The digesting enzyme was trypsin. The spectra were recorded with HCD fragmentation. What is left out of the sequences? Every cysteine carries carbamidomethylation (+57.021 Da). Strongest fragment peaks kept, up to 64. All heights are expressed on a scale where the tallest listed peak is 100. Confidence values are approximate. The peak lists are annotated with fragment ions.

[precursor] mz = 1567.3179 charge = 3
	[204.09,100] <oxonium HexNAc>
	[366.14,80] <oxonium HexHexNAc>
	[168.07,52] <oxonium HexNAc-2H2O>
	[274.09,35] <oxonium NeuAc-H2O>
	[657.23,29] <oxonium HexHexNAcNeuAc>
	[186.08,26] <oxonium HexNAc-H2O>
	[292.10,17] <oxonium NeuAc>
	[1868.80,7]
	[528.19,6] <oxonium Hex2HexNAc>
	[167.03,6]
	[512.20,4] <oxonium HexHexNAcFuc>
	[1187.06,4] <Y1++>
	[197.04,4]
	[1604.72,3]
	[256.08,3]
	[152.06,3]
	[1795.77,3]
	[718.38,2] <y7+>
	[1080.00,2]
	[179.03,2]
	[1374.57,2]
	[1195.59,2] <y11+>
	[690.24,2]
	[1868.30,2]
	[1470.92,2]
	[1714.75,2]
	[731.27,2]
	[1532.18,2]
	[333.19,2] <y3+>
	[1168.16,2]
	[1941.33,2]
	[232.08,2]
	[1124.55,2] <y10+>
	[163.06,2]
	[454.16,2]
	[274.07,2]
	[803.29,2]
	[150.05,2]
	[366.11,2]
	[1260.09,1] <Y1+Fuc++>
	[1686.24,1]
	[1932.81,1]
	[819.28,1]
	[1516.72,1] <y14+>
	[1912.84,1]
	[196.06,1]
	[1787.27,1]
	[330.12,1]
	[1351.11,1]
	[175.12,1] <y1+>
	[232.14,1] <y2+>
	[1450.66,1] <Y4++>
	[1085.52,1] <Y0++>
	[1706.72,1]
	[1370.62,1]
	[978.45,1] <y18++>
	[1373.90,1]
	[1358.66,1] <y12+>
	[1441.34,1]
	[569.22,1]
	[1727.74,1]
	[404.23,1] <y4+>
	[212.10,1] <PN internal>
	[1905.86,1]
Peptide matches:
  ITPNNNGTYACFVSNLATGR, glycosylated (about 2530 Da of glycan, composition uncertain), very likely, 90%